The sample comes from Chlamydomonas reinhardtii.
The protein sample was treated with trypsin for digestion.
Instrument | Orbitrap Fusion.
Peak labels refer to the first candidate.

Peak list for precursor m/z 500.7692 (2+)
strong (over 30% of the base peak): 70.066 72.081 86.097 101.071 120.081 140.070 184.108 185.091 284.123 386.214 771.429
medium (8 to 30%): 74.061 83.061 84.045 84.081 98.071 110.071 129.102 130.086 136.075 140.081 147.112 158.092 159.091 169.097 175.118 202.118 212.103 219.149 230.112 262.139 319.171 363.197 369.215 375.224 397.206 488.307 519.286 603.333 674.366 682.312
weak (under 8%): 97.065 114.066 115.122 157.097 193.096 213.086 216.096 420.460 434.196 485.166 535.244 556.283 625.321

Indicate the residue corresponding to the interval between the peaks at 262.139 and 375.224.
The match is leucine or isoleucine (L/I): gap 113.085, residue mass 113.084.

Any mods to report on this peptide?
None to report.

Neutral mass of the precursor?
999.524 Da, from (m/z − 1.00728) × 2.

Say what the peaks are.
147.11 → y1
262.14 → y2
375.22 → y3
488.31 → y4
603.33 → y5
674.37 → y6
771.43 → y7
386.21 → y7^2+
230.11 → b2
129.10 → y1-18
130.09 → y1-17
212.10 → b2-18
213.09 → b2-17
101.07 → a1
202.12 → a2
284.12 → int(PAD)
397.21 → int(PADI)
625.32 → int(PADILD)
70.07 → imm(P)
74.06 → imm(T)
84.05 → imm(Q-17)
84.08 → imm(K-17)
86.10 → imm(L/I)

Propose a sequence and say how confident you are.
QTPADILDK
Probability: 0.99

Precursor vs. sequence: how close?
The error is +0.2 ppm relative to the theoretical m/z of 500.7691.

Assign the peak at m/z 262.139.
The annotation at m/z 262.139 is y2, which stands for the last 2 residues (DK), charge 1+.

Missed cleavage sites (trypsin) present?
None present.